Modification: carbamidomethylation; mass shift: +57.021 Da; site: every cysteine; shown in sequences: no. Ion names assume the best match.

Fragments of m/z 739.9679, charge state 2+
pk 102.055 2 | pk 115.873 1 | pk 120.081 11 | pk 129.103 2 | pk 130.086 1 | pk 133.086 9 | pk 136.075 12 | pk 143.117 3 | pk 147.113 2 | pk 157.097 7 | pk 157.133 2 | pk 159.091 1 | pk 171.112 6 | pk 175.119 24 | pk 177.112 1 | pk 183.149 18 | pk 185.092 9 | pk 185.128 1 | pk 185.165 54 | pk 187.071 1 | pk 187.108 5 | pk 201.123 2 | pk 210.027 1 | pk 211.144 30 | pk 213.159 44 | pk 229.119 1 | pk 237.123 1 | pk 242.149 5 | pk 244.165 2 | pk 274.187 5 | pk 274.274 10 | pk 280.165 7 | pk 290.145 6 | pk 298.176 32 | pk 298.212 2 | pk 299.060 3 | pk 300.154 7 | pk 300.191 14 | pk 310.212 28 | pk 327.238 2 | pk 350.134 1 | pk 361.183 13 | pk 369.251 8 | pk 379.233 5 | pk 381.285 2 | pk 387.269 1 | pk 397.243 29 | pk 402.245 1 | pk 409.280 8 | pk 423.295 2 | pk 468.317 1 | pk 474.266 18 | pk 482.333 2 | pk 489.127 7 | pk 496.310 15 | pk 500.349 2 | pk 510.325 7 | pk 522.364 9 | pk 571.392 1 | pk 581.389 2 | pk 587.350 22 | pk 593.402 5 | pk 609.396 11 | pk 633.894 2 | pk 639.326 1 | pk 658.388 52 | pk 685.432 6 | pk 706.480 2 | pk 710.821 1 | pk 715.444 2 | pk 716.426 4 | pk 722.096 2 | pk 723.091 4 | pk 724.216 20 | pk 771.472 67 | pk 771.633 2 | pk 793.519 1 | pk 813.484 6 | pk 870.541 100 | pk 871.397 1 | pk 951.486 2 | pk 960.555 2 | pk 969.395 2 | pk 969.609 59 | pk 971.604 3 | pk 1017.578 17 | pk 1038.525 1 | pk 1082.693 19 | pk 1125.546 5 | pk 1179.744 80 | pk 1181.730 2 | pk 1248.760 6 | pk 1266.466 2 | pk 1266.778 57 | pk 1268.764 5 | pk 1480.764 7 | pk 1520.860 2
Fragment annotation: 175.119 y1 +R | 290.145 y2 +D | 361.183 y3 +A | 474.266 y4 +L | 587.350 y5 +L | 658.388 y6 +A | 771.472 y7 +L | 870.541 y8 +V | 969.609 y9 +V | 1082.693 y10 +L | 1179.744 y11 +P | 1266.778 y12 +S | 633.894 y12^2 | 213.159 b2 +LV | 300.191 b3 +S | 397.243 b4 +P | 510.325 b5 +L | 609.396 b6 +V | 1248.760 y12-H2O | 379.233 b4-H2O | 185.165 a2 | 369.251 a4 | 482.333 a5 | 157.097 internal SP-CO | 157.133 internal LA-CO | 183.149 internal PL-CO | 185.092 internal SP | 185.128 internal LA | 187.071 internal AD | 187.108 internal VS | 211.144 internal PL | 280.165 internal SPL-H2O | 298.176 internal SPL | 298.212 internal LAL | 300.154 internal LAD | 310.212 internal PLV | 409.280 internal PLVV | 522.364 internal PLVVL | 593.402 internal PLVVLA
Candidate peptides:
1. LVSPLVVLALLADR: 0.99
Modified residues: none; Precursor error: -1.3 ppm; Matched intensity: 79%; Cleavages seen: 12 of 13; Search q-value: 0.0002; Residues whose order the peaks leave open: L1-V2

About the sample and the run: Taxon: Arabidopsis thaliana. Sample details: strain: Col-0; material: root; treatment: biotin 150 µM, 1 h; extract: streptavidin pull-down of biotinylated proteins. Digest: trypsin. The instrument was Q Exactive HF. Fragment m/z values are singly charged equivalents where a charge could be assigned, and as recorded otherwise.